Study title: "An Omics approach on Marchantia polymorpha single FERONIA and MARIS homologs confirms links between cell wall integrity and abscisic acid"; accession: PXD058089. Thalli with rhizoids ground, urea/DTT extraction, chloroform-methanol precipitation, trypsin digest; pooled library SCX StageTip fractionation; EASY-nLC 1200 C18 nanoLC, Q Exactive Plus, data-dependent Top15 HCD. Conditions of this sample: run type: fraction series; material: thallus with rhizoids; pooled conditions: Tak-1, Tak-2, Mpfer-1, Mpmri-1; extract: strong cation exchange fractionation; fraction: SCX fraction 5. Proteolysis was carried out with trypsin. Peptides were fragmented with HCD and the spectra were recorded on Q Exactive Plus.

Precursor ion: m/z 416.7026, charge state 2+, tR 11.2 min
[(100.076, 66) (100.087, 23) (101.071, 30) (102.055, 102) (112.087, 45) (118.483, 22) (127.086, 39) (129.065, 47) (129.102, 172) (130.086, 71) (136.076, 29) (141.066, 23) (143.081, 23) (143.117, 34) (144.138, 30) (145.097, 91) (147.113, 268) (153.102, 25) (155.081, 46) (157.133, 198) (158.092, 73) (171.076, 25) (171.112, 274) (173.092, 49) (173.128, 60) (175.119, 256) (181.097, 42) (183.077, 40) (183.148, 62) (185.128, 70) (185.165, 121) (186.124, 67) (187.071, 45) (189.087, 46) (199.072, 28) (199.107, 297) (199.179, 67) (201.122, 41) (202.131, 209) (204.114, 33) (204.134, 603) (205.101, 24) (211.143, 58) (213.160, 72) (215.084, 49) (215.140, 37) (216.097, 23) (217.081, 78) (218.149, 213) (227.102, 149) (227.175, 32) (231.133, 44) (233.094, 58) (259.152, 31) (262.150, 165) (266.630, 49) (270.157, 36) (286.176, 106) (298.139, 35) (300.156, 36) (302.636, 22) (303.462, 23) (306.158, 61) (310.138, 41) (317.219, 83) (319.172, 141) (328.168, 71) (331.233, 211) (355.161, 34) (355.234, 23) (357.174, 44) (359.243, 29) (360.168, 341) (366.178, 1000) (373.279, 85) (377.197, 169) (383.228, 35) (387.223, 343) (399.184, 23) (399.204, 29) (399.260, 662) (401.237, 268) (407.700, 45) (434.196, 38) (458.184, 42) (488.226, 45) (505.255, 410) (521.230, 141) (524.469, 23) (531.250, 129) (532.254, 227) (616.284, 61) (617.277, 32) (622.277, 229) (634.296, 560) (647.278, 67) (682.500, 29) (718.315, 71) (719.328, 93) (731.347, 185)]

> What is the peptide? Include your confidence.
  TPEQAMR 99%

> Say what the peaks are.
immonium Q	101.071
immonium E	102.055
immonium R-NH3	112.087
y1-NH3	158.092
a2	171.112
y1	175.119
b2-H2O	181.097
b2	199.107
a3	300.156
y2	306.158
b3-H2O	310.138
internal-PEQ	355.161
y6-H2O^2	357.174
y3-NH3	360.168
y6^2	366.178
y3	377.197
p-H2O^2	407.700
y4-NH3	488.226
y4	505.255
y5-H2O	616.284
y5	634.296
y6	731.347
Apparently also in the isolation window: LPTSGDSR, charge 2, m/z 416.71; its peaks: b2 211.143, y2 262.150, y4 434.196, y5 521.230, y6 622.277, y7 719.328